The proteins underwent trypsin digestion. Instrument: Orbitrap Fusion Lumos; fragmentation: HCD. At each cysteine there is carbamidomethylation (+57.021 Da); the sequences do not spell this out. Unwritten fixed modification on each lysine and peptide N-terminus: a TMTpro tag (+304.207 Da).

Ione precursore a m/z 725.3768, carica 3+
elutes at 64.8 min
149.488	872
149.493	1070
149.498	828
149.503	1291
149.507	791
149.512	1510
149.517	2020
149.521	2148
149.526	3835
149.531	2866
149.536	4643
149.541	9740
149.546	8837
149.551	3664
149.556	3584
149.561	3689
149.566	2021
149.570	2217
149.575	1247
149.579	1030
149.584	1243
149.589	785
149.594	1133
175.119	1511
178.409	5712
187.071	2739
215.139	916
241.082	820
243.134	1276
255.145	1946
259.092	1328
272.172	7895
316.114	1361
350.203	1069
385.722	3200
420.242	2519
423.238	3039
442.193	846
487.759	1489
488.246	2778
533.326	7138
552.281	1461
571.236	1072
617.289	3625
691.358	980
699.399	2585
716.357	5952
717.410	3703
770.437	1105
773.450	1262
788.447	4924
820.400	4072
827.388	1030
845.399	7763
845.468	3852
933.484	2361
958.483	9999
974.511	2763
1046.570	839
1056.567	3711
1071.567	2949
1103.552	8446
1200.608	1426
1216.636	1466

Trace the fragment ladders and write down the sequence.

The precursor at m/z 725.3768, charge 3+, has a neutral mass of 2173.109 Da.

For the y series, read from the C-terminus and start from water plus a proton (19.018):
y1 175.119: +156.101 = R
y2 272.172: +97.053 = P
y4 488.246: +216.074 = possibly D + T, or E + S
y5 617.289: +129.043 = E
y6 716.357: +99.068 = V
y7 845.399: +129.042 = E
y8 958.483: +113.084 = L/I
y9 1071.567: +113.084 = L/I
y10 1200.608: +129.041 = E
Delta mass, final y ion to intact peptide (MH+): 973.51 = a gap that this step does not resolve

Beginning at a proton (1.007), read the b ions from the N-terminus:
b1 420.242: +419.235 = D with the terminal +304.21
b2 533.326: +113.084 = L/I
b4 717.410: +184.084 = possibly P + S
b5 788.447: +71.037 = A
b6 845.468: +57.021 = G
b7 974.511: +129.043 = E
b8 1103.552: +129.041 = E
b9 1216.636: +113.084 = L/I

Putting the steps together: DL[gap 184.084]AGEELLEVE[gap 216.074]PR. This is not a full sequence. Read L as L or I.

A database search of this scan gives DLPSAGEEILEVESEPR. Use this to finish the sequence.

- PS: calculated 184.085, observed 184.084
- SE: calculated 216.075, observed 216.074
Calculated mass 2173.107 Da; observed 2173.109 Da.

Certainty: 99%
Identified fragments: 958.483 (y8), 1103.552 (b8), 272.172 (y2), 845.399 (y7), 533.326 (b2), 716.357 (y6), 788.447 (b5), 845.468 (b6), 717.410 (b4), 617.289 (y5), 1071.567 (y9), 488.246 (y4), 974.511 (b7), 187.071 (GE internal), 699.399 (b4-H2O), 420.242 (b1), 255.145 (y2-NH3), 175.119 (y1), 1216.636 (b9), 1200.608 (y10), 316.114 (GEE internal), 259.092 (EE internal), 243.134 (EI internal), 770.437 (b5-H2O), 571.236 (PSAGEE internal), 827.388 (y7-H2O), 215.139 (EI-CO internal), 442.193 (PSAGE internal), 241.082 (EE-H2O internal)